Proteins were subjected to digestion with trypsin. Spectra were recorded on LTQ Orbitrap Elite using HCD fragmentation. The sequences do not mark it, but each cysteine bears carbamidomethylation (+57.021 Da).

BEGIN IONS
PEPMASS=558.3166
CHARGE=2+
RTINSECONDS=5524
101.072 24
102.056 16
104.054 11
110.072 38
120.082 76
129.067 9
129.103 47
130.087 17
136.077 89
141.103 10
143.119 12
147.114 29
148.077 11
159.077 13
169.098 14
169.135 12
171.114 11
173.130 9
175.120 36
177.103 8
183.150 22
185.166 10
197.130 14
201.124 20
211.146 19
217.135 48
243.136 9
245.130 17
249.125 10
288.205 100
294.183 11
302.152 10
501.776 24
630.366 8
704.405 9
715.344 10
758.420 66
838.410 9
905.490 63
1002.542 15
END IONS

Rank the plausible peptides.
IPFGANIDIR - 99%

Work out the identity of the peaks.
int GA-CO at 101.072, Imm-F at 120.082, int GA at 129.067, y1 at 175.120, a2 at 183.150, b2 at 211.146, int PF-CO at 217.135, int PF at 245.130, y2 at 288.205, int PFG at 302.152, y9²⁺ at 501.776, y5 at 630.366, y7 at 758.420, y8 at 905.490, y9 at 1002.542

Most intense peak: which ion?
The ion at m/z 288.205 is y2, corresponding to the last 2 residues (IR), charge 1+.

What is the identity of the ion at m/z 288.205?
That's y2 at m/z 288.205, in other words the last 2 residues (IR), charge 1+.

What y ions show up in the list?
y1, y2, y5, y7, y8 and y9.

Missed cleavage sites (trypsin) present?
No.